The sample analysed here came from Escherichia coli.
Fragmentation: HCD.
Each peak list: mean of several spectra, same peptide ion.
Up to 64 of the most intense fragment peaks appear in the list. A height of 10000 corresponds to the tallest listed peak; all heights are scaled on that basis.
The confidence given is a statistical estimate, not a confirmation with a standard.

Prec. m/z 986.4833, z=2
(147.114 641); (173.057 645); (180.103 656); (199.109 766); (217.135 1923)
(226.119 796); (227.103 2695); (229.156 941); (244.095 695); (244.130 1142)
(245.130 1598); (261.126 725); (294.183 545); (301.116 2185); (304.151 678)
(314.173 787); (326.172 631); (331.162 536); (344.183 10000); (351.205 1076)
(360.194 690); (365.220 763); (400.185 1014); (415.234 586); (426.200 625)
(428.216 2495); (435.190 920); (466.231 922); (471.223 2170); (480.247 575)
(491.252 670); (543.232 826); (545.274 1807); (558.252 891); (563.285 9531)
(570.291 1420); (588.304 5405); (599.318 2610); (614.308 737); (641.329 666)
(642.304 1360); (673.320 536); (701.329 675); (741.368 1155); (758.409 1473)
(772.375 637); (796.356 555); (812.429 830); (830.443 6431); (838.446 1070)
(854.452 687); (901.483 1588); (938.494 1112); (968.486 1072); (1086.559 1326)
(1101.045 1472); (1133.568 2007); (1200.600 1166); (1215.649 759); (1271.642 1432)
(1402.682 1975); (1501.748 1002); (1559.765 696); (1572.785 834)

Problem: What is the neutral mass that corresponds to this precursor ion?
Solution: Mass (neutral) 1970.952 Da, computed as (m/z − 1.00728) × 2.

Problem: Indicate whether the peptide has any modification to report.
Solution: Yes, deamidation on N17.

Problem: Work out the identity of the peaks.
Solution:
147.114 y1
294.183 y2
351.205 y3
466.231 y4
563.285 y5
830.443 y8
901.483 y9
1086.559 y11
1200.600 y12
1271.642 y13
1402.682 y14
1501.748 y15
1572.785 y16
173.057 b2
301.116 b3
400.185 b4
471.223 b5
570.291 b6
701.329 b7
772.375 b8
226.119 int(APG)
326.172 int(LPN[Deamidated])
365.220 int(PGLP)
480.247 int(PGLPN[Deamidated])

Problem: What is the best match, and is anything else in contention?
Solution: {"GDQVAVMANGQAPGLPN[Deamidated]GFK": 0.99}

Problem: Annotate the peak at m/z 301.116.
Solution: The ion observed at m/z 301.116 is b3. It represents the first 3 residues (GDQ), charge 1+.

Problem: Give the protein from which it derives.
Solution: Membrane-bound lytic murein transglycosylase B (mltB, P41052), residues 268 to 287.

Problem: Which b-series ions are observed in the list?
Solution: b2, b3, b4, b5, b6, b7 and b8.